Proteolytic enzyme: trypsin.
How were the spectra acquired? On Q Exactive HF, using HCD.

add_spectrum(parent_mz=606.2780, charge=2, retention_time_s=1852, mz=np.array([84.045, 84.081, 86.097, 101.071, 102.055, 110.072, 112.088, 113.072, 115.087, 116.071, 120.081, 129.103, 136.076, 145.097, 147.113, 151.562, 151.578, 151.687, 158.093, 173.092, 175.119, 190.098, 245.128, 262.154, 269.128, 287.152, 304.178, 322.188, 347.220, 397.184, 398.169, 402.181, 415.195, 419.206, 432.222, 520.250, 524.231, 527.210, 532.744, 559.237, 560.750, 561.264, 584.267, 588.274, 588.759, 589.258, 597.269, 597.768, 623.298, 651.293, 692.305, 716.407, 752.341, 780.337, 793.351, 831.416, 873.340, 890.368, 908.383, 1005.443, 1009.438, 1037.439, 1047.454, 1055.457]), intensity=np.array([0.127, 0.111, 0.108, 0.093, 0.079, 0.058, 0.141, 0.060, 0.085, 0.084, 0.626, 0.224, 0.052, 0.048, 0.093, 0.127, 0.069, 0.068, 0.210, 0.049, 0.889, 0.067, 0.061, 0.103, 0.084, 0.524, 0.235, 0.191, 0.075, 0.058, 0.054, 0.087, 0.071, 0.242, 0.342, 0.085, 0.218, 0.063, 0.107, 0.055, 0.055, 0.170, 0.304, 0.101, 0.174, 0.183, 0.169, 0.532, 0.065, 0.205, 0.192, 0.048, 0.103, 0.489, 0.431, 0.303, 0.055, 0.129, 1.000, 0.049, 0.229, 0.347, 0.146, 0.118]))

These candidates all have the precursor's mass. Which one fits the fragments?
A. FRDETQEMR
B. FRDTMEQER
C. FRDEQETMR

Best fit: B
For the b and y ions, the match counts are 8 for A, 13 for B and 8 for C.

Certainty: confident
Ion assignments:
ion	m/z
y_1	175.12
y_3	432.22
y_4	561.26
y_5	692.31
y_6	793.35
y_6++	397.18
y_8++	532.74
b_2	304.18
b_3	419.21
b_4	520.25
b_5	651.29
b_6	780.34
b_8	1037.44
y_1-NH3	158.09
y_3-NH3	415.20
y_8-NH3	1047.45
y_8-NH3++	524.23
b_2-NH3	287.15
b_3-NH3	402.18
a_5	623.30
a_6	752.34
a_8	1009.44
precursor-H2O++	597.27
precursor-NH3++	597.77
immonium E-H2O	84.05
immonium Q	101.07
immonium E	102.06
immonium R-NH3	112.09
immonium F	120.08